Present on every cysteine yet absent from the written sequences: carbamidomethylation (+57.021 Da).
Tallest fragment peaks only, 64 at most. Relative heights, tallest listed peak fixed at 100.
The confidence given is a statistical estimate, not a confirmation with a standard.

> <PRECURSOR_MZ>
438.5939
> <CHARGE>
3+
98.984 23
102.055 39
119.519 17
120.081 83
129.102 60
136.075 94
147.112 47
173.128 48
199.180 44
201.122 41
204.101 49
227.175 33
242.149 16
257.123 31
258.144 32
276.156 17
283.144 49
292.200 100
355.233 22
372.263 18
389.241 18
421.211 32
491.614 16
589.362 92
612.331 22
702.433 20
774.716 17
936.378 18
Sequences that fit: {"IIQQEISLIEK": "confident"}
Modified residues: none; Formula: C59H104N14O19; Error: -0.3 ppm; Organism: Flavobacterium johnsoniae; Observed mass: 1312.760 Da; Order not shown by the fragments: Q4-E5, S7-L8
Assignments: 589.36 y5, 129.10 y1-H2O, 147.11 y1, 199.18 a2, 102.06 imm(E), 227.18 b2, 258.14 y2-H2O, 355.23 b3, 612.33 b5, 702.43 y6, 389.24 y3, 276.16 y2

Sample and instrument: The sample derives from Flavobacterium johnsoniae. Sample conditions: strain: CJ1827 (streptomycin-resistant derivative of ATCC 17061); material: cell lysate; medium: Casitone Yeast Extract (CYE); extract: anti-GFP co-immunoprecipitation after DSSO cross-linking. The digestion used trypsin. The instrument in this experiment was Q Exactive Plus. Charge deconvolution was applied to those fragments whose charge was readable.